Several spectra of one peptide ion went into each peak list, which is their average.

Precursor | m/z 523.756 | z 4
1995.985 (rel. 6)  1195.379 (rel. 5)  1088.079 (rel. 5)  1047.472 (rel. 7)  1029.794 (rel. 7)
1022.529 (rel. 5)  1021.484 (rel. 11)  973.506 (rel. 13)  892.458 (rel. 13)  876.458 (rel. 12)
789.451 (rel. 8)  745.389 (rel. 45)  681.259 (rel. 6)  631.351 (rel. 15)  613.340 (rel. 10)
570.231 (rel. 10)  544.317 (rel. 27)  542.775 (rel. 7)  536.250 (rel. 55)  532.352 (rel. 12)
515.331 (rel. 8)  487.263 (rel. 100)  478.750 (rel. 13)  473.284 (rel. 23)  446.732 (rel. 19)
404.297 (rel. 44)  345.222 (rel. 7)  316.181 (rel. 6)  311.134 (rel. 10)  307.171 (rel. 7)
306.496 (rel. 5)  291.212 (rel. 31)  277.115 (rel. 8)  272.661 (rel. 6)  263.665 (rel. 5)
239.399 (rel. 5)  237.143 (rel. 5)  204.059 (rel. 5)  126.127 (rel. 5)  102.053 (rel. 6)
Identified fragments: 291.212 = y1 +K[+144.1021]; 404.297 = y2 +L; 532.352 = y3 +Q; 536.250 = y8^2+; 345.222 = b2 +[+144.1021]-SI; 473.284 = b3 +Q; 544.317 = b4 +A; 631.351 = b5 +S; 745.389 = b6 +N; 892.458 = b7 +F; 515.331 = y3-NH3; 876.458 = y7-H3PO4; 973.506 = y8-H3PO4; 487.263 = y8-H3PO4^2+; 613.340 = b5-H2O; 277.115 = int FE; 102.053 = E immonium
Candidate: [+144.1021]-SIQASNFEPSGS[+79.9663]MQLK[+144.1021]
Estimated confidence: 0.70
Could also be: [+144.1021]-SIQASNFEPS[+79.9663]GSMQLK[+144.1021] [0.30]
The doubt is over which residue is modified.

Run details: The sample was taken from Plasmodium falciparum. Fragmentation | HCD.